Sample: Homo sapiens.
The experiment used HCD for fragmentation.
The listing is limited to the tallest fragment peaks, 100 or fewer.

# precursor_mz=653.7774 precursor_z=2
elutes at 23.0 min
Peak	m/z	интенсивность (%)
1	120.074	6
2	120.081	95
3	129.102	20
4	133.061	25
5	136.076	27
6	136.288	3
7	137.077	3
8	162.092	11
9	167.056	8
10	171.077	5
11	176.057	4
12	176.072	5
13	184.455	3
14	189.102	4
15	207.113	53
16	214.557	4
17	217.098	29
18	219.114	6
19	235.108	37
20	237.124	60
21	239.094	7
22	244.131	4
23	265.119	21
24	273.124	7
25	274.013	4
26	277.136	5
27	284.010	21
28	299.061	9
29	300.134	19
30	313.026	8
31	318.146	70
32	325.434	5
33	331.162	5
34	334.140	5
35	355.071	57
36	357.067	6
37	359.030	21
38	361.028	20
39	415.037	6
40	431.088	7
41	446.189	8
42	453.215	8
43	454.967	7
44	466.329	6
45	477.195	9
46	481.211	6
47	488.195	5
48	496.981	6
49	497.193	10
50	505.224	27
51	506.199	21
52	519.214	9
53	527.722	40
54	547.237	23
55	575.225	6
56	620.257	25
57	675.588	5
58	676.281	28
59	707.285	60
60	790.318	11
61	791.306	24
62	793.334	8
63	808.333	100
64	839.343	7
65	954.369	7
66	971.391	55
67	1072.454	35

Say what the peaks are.
y1 +N 133.06
y4 +KDE 505.22
y5 +D 620.26
y6 +S 707.29
y7 +T 808.33
y8 +Y 971.39
y9 +T 1072.45
b2 +FS 235.11
y4-NH3 488.20
y7-H2O 790.32
y7-NH3 791.31
y8-NH3 954.37
y8-H2O++ 477.20
y9-H2O++ 527.72
b2-H2O 217.10
b3-H2O 318.15
b4-H2O 481.21
a2 207.11
int(TY-CO) 237.12
int(DK) 244.13
int(TY) 265.12
int(SDK) 331.16
int(SDKD) 446.19
imm(F) 120.08
imm(Y) 136.08

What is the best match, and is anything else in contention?
FSTYTSDKDEN (almost certain)

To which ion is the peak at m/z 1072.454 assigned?
m/z 1072.454 is labelled y9, which refers to the last 9 residues (TYTSDKDEN), charge 1+.

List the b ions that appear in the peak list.
b2.

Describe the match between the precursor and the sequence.
With a calculated m/z of 653.7753, the error comes to +3.2 ppm.